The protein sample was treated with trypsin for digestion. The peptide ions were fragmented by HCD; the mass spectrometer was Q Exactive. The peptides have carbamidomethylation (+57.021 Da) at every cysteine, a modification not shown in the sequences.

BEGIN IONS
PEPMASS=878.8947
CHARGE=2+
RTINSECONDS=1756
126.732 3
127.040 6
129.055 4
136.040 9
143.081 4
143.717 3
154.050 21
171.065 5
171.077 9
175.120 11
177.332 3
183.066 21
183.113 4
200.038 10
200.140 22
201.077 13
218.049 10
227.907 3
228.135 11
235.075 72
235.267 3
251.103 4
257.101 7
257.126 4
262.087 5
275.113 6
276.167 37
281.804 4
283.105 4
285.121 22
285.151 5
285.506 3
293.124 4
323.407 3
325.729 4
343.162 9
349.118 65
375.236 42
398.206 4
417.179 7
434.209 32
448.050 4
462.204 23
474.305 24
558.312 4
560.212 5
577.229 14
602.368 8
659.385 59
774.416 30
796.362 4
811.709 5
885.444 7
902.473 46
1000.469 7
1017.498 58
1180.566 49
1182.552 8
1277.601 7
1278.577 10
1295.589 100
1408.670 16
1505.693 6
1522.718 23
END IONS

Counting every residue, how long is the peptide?
Peptide length = 15 residues.

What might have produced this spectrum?
SM[Oxidation]NIDYDQDGQVVTR - 99%

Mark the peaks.
b2-64 171.077
y1 175.120
internal NI-28 200.140
internal NI 228.135
b2 235.075
internal M[Oxidation]N 262.087
y2 276.167
b3-64 285.121
internal NID 343.162
b3 349.118
y3 375.236
b4-64 398.206
a4 434.209
b4 462.204
y4 474.305
b5 577.229
y5 602.368
y6 659.385
y7 774.416
y8-17 885.444
y8 902.473
y9-17 1000.469
y9 1017.498
y10 1180.566
y11 1295.589
y12 1408.670
y13-17 1505.693
y13 1522.718

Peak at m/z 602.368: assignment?
What appears at m/z 602.368 is y5, namely the last 5 residues (QVVTR), charge 1+.